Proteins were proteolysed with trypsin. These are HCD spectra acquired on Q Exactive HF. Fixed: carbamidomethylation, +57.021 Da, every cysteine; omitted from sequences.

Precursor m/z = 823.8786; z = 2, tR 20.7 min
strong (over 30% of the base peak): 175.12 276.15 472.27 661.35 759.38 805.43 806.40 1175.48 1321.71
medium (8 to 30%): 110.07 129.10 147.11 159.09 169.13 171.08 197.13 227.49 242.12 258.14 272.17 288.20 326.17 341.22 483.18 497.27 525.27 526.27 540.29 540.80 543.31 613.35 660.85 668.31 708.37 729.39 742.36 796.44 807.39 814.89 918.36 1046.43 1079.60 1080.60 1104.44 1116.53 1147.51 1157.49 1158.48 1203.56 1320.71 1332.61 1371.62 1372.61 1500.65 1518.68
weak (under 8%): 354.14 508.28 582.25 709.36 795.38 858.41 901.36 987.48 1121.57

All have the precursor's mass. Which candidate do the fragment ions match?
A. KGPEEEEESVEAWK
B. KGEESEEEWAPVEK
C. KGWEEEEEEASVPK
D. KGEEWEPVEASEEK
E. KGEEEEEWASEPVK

Option: B; peptide: KGEESEEEWAPVEK.

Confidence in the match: high
Peak assignments: y1 = 147.11, y2 = 276.15, y4 = 472.27, y5 = 543.31, y6 = 729.39, y8 = 987.48, y9 = 1116.53, y10 = 1203.56, y11 = 1332.61, y13 = 1518.68, b8 = 918.36, b9 = 1104.44, b10 = 1175.48, b12 = 1371.62, b13 = 1500.65, y1-H2O = 129.10, y2-H2O = 258.14, b8-NH3 = 901.36, b10-H2O = 1157.49, b10-NH3 = 1158.48, parent-H2O++ = 814.89, PVE internal = 326.17, immonium W = 159.09